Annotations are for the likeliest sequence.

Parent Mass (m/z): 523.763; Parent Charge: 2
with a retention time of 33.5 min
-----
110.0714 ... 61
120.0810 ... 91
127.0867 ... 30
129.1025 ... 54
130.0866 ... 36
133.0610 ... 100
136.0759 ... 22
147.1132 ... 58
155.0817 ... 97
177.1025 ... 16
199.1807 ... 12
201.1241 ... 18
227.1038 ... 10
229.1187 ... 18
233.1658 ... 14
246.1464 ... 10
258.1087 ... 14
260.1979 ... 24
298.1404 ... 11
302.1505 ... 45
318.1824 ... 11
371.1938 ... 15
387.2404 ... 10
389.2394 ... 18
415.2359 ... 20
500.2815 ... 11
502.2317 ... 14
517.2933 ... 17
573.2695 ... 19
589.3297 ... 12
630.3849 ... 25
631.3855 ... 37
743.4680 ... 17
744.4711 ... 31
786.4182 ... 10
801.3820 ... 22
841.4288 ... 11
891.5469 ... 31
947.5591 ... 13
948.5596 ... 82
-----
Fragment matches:
120.0810 immonium F
133.0610 y_1
229.1187 y_2-NH3
246.1464 y_2
298.1404 b_3
502.2317 internal-PEFQ
573.2695 b_5
801.3820 b_7
Top candidate: APEFQIDLN
Confidence: 0.98
Molecular formula: C47H71N11O16
Monoisotopic mass: 1045.5080 Da
Matched intensity: 24%
Cleavages seen: 4 of 8
Observed mass: 1045.511 Da
Specificity: one end was not made by the enzyme
Order not shown by the fragments: A1-E3, F4-Q5, I6-D7

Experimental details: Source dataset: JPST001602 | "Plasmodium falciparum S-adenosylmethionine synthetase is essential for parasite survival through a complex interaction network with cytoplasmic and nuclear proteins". Experimental condition: organism: Plasmodium falciparum; strain: NF54; extract: streptavidin pull-down of biotinylated proteins; method: nanoLC-MS/MS Orbitrap Exploris 480 DDA positive mode. Proteolysis: trypsin. For these spectra the fragmentation method was HCD.